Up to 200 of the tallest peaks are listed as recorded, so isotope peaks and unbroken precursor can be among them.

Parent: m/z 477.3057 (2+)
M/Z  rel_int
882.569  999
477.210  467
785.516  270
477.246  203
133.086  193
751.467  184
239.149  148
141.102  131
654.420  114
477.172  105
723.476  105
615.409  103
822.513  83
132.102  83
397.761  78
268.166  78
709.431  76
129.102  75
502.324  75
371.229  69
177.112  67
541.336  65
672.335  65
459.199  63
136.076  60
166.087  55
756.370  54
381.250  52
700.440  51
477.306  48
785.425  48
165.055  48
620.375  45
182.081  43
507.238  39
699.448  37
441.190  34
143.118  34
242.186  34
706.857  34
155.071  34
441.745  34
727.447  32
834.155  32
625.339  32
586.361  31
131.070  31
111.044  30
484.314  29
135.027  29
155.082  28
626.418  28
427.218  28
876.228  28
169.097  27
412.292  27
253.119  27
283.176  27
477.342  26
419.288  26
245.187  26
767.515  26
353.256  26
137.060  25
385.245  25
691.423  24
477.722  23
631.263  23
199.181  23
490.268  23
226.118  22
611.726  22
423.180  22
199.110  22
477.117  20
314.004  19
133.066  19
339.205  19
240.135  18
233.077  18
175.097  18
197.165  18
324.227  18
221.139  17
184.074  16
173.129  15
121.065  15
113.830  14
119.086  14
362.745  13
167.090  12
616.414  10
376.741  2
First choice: APGLLKELL - 99%
Modifications: none
Formula: C45H80N10O12
Calculated monoisotopic mass: 952.5957 Da
Precursor mass error: +1.2 ppm
Bond coverage: 7 of 8
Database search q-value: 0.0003
Protein match: Forkhead box protein O1 (FOXO1, Q12778)
Protein positions: 458-466
Species: Homo sapiens
Neutral mass: 952.597 Da
Identified fragments: y1 at 132.10, a2 at 141.10, internal PG at 155.08, b2 at 169.10, b3 at 226.12, internal LK at 242.19, y2 at 245.19, internal PGL at 268.17, b4 at 339.21, internal LKE at 371.23, internal PGLL at 381.25, internal GLLK at 412.29, p(2+) at 477.31, y4-H2O at 484.31, y4 at 502.32, y5 at 615.41, y5+i at 616.41, b7-H2O at 691.42, b7 at 709.43, y7 at 785.52, b8 at 822.51, y8 at 882.57

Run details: The sample is from Homo sapiens. No enzymatic digestion preceded the measurement of these peptides. Recorded on Orbitrap Ascend.